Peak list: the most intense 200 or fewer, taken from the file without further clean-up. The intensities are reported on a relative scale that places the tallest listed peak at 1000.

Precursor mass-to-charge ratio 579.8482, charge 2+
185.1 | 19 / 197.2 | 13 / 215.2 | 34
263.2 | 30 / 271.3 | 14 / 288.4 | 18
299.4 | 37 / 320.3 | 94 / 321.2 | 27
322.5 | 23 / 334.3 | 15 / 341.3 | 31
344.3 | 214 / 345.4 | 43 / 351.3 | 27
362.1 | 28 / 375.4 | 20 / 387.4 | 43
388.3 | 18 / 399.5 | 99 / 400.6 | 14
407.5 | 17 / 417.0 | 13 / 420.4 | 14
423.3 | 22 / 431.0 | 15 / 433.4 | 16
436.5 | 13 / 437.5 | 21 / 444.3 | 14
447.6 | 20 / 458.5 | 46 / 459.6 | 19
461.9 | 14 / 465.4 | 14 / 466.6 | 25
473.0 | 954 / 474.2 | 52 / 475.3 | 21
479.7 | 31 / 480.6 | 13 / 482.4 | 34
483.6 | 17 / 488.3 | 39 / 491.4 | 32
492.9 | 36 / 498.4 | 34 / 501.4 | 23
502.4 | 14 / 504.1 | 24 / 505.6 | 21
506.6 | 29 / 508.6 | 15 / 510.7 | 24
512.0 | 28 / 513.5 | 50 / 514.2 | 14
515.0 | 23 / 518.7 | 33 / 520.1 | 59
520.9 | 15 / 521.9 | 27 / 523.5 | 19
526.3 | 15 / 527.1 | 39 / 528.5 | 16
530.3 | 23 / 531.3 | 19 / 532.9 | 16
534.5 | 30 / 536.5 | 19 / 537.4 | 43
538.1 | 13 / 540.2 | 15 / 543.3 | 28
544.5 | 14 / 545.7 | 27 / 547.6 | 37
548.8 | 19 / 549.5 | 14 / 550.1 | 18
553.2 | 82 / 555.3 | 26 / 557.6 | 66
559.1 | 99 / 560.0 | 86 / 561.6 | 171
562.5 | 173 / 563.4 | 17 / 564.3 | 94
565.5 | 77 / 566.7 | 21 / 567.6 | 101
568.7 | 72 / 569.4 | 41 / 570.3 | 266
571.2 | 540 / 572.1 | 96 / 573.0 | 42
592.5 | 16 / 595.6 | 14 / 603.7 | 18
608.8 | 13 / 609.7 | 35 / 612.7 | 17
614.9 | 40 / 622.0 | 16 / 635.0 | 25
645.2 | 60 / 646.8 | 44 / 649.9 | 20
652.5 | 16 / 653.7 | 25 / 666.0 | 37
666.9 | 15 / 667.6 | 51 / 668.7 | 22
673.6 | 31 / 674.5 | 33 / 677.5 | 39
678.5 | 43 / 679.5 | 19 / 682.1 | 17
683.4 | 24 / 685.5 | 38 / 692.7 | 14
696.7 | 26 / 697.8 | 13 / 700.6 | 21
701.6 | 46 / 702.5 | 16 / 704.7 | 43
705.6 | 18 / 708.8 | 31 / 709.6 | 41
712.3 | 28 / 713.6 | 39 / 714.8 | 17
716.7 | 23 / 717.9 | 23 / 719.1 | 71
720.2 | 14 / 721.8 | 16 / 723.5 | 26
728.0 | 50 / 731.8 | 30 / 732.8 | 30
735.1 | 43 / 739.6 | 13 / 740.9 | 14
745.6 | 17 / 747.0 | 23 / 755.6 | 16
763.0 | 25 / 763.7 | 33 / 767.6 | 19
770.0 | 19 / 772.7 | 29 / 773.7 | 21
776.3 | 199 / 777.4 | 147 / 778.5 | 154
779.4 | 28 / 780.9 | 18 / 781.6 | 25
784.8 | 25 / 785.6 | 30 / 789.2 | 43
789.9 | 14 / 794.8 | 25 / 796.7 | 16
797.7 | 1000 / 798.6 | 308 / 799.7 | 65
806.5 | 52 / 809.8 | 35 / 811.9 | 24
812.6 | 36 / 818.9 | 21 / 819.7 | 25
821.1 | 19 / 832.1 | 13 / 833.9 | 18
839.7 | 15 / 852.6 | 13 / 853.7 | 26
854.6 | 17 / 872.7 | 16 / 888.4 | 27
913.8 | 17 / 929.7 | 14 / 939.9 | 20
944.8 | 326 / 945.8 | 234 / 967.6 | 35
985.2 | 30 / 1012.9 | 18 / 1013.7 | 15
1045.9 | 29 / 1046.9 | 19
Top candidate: LTFPELAVLR
Confidence in the match: high, 98%
Formula: C55H91N13O14
Monoisotopic mass: 1157.6808 Da
Error: +0.9 ppm
Share of listed intensity explained: 42%
Bonds covered: 5 of 9
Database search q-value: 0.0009
Measured neutral mass: 1157.682 Da
Peak assignments: 387.4 = y3, 458.5 = y4, 700.6 = y6, 797.7 = y7, 399.5 = y7^2+, 944.8 = y8, 473.0 = y8^2+, 215.2 = b2, 701.6 = b6, 344.3 = b3-H2O, 570.3 = b5-H2O, 853.7 = b8-H2O, 571.2 = parent-H2O^2+, 459.6 = y4 iso1, 702.5 = b6 iso1, 798.6 = y7 iso1, 854.6 = b8-H2O iso1, 945.8 = y8 iso1

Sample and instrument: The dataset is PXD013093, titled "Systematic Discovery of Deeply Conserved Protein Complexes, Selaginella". Material from Selaginella moellendorffii was analysed. Sample details: run type: fraction series; material: green tissue; extract: native protein extract, size exclusion chromatography; fraction: SEC fraction 12. Digestion of the proteins employed trypsin. Spectra from Orbitrap Fusion Lumos. Fragment m/z values are accurate only to about 0.5.